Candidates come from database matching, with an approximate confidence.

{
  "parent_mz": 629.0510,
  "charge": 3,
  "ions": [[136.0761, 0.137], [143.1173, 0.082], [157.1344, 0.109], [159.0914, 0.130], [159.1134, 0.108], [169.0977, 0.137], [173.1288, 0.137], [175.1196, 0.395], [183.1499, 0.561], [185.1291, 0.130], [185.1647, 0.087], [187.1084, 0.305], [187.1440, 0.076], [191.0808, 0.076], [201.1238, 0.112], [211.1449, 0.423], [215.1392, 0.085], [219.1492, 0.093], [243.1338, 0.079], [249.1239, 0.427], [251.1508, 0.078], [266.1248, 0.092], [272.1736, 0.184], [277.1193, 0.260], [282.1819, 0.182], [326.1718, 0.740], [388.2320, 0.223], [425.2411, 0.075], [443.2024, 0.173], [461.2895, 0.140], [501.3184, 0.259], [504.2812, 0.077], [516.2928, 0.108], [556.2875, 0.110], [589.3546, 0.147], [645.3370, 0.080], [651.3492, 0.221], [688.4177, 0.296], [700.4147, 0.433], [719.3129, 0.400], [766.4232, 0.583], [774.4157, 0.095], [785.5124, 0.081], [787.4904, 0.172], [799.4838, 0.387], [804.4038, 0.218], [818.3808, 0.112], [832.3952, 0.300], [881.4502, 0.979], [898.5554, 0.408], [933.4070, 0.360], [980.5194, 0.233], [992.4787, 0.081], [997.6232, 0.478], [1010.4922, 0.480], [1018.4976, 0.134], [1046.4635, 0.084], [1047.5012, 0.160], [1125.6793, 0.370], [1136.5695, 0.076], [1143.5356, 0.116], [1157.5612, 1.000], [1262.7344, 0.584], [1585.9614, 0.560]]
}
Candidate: VSIPLIHQVVVAQLAAAR, 0.99
Formula: C86H149N25O22
Monoisotopic mass: 1884.1309 Da
Bond coverage: 12 of 17
Source protein: Large ribosomal subunit protein uL4 (rplD, A0ABY3Z4Y5)
Protein's organism: Streptomyces rimosus
Observed mass: 1884.131 Da
Order not fixed by the main ion series: V1-S2, P4-L5, A12-Q13
Marked peaks: a2 (159.1134), b2-H2O (169.0977), y1 (175.1196), b2 (187.1084), b3-H2O (282.1819), y4 (388.2320), internal PLIH (461.2895), y5 (501.3184), y13++ (688.4177), y7 (700.4147), y8 (799.4838), y9 (898.5554), y10 (997.6232), y11 (1125.6793), y12 (1262.7344), y15 (1585.9614)

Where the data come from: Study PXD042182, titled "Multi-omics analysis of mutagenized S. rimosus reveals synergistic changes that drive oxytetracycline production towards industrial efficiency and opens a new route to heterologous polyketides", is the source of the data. Species sampled: Streptomyces rimosus subsp. rimosus. Recorded for this sample: material: cells. Proteolytic enzyme: trypsin. Instrument for these spectra: Q Exactive HF. Peaks come from MaxQuant's processed lists, in which most multiply charged fragments are given as 1+.